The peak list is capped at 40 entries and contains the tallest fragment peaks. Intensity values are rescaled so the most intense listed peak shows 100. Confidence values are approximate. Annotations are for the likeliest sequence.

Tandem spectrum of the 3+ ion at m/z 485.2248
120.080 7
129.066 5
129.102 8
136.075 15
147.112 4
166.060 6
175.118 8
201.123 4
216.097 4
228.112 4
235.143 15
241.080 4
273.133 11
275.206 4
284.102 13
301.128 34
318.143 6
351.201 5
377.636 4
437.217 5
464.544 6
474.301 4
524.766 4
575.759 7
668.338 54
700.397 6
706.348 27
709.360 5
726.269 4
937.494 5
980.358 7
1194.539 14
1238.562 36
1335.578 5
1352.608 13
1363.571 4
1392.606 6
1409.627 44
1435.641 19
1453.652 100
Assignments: nothing assigned
Interpretation: no confident match
Neutral mass: 1452.653 Da

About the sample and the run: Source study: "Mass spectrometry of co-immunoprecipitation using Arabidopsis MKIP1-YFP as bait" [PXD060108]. The sample is from Arabidopsis thaliana. Peptides were produced with trypsin as the protease. The instrument was Q Exactive. Fragment peaks have been charge-reduced to 1+ wherever their charge could be determined.